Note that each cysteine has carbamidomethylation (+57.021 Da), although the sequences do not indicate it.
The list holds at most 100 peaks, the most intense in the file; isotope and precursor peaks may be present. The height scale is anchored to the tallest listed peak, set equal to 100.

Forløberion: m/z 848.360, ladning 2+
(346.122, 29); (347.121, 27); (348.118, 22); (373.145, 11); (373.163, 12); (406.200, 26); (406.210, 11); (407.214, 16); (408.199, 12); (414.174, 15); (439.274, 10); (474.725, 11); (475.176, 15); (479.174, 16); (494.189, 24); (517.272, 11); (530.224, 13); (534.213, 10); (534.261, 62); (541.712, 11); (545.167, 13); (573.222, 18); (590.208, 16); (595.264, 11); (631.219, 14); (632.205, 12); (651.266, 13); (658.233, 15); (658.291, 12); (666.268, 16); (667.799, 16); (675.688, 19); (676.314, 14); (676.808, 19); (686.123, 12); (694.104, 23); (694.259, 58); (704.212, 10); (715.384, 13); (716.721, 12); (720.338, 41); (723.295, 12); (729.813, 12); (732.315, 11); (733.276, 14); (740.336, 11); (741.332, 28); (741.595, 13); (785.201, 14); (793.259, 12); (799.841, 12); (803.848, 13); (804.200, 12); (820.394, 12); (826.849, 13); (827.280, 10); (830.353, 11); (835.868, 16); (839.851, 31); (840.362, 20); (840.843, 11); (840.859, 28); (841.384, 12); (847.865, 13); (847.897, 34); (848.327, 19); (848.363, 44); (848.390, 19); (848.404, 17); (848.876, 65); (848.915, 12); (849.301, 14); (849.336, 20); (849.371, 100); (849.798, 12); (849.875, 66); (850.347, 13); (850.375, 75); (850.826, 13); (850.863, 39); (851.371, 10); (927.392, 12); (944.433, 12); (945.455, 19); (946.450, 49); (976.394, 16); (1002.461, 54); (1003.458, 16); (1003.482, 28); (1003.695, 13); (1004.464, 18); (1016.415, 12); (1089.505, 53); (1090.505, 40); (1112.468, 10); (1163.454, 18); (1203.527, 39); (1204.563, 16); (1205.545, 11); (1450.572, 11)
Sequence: SEEFNSGPQWQCVK, probability 90%
Modifications: only the fixed ones
Chemical formula: C73H106N20O25S
Monoisotopic mass: 1694.7359 Da
Share of listed intensity explained: 27%
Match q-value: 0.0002
Measured neutral mass: 1694.705 Da
Stretches of unproven order: S1-E2, P8-Q9, V13-K14
Assigned peaks: y3 at 406.210, y4 at 534.261, y5 at 720.338, y7 at 945.455, y8 at 1002.461, y9 at 1089.505, y10 at 1203.527, y12 2+ at 740.336, b3 at 346.122, b6 at 694.259, b9 at 976.394, b12 at 1450.572, b4-H2O at 475.176, b5-NH3 at 590.208, b7-H2O at 733.276, a6 at 666.268, precursor-NH3 2+ at 839.851, y8 isotope at 1003.458, y8 2nd isotope at 1004.464, y9 isotope at 1090.505

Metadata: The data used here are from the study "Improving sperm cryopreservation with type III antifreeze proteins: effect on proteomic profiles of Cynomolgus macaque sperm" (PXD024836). Conditions of this sample: organism: Macaca fascicularis; material: sperm. The digestion used trypsin. Measurements were performed with timsTOF Pro as the instrument.